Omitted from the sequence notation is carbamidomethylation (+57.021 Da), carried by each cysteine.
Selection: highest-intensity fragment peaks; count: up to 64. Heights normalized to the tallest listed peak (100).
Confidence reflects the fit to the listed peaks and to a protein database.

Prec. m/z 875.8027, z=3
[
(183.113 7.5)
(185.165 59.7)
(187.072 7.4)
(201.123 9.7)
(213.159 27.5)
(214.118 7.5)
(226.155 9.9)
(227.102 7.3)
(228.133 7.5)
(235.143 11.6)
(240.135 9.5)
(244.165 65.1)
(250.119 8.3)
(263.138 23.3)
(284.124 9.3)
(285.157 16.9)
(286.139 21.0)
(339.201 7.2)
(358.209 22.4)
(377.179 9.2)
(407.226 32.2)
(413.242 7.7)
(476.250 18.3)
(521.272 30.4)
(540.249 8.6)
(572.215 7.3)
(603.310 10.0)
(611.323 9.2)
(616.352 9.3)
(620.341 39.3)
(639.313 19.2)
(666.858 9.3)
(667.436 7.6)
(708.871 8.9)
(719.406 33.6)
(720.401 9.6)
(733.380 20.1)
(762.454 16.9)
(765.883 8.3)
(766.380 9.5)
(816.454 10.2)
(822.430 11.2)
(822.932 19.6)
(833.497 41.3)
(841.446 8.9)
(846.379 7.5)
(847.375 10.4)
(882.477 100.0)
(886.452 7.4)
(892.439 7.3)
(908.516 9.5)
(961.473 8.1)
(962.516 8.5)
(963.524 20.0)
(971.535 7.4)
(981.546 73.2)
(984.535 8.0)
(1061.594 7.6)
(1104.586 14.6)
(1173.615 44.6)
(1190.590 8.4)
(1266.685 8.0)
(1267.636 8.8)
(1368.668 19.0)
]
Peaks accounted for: y2 +PK (244.165), y3 +Y (407.226), y4 +N (521.272), y5 +V (620.341), y6 +V (719.406), y7 +Y (882.477), y8 +V (981.546), b2 +LV (213.159), b7 (762.454), b8 +A (833.497), b12 (1173.615), b14++ +WG (708.871), b15++ +N (765.883), b16++ +L (822.430), y2-H2O (226.155), y5-NH3 (603.310), y20-H2O++ (1104.586), a2 (185.165), int(EG) (187.072), int(VN) (214.118), int(NL) (228.133), int(VY-CO) (235.143), int(VY) (263.138), int(APD) (284.124), int(GNL) (285.157), int(VEG) (286.139), int(VNY) (377.179), int(EGIL) (413.242), int(YVVN) (476.250), b15++ isotope (766.380), b16++ isotope (822.932)
Peptide: LVEGILHAPDAGWGNLVYVVNYPK at M+1
Estimated probability: 0.85
Close rivals: LVEGILHAPDAGWGN(deam)LVYVVNYPK, 0.05
Monoisotopic mass: 2623.3799 Da
Bond coverage: 13 of 23
From protein: TAR DNA-binding protein 43 (TARDBP, Q13148)
Protein positions: 56-79
Species: Homo sapiens

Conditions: Species sampled: Homo sapiens. Sample details: material: colon mucosa biopsy; clinical group: rheumatoid arthritis, gastrointestinal healthy; method: label-free LC-MS/MS, Q Exactive Plus, positive DDA. Proteolytic enzyme: trypsin. Precursor fragmentation: HCD.